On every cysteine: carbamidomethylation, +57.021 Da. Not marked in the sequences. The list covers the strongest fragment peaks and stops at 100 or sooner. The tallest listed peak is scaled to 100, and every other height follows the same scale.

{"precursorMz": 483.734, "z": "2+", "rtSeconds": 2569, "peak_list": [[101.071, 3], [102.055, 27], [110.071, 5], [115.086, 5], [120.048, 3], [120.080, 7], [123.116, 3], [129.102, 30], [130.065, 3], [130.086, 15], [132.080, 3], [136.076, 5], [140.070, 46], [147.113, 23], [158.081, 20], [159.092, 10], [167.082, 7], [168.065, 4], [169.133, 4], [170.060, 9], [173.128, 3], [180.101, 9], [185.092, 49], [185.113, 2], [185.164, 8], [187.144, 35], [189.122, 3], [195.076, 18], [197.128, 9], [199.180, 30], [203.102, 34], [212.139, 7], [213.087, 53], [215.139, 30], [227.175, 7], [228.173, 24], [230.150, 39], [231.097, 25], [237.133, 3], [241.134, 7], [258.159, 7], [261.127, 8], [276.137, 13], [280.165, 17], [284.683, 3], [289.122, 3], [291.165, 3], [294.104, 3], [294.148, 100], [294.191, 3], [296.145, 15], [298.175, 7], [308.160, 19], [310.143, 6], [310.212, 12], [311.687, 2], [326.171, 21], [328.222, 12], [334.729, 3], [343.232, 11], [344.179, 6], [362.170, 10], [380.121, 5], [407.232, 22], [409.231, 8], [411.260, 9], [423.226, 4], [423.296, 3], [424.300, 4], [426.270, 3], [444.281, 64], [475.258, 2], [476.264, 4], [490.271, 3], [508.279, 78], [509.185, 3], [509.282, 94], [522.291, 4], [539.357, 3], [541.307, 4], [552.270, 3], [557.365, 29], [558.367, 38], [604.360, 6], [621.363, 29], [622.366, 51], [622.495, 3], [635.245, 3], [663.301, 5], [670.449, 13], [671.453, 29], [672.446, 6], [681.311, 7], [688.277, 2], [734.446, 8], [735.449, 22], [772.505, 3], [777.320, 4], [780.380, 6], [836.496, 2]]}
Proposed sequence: WVEELM(+31.99)K - 0.40
Neutral mass: 965.453 Da
Fragment ions: 102.055 E immonium | 129.102 y1-H2O | 130.086 y1-NH3 | 147.113 y1 | 159.092 W immonium | 258.159 a2 | 310.143 y2 | 423.226 y3 | 552.270 y4 | 663.301 y5-H2O | 681.311 y5 | 780.380 y6

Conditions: Sample species: Homo sapiens. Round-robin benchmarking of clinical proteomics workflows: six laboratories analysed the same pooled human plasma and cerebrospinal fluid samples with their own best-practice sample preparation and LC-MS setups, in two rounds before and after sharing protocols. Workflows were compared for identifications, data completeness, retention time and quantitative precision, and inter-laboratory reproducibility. enzyme=trypsin. Dissociation method: HCD.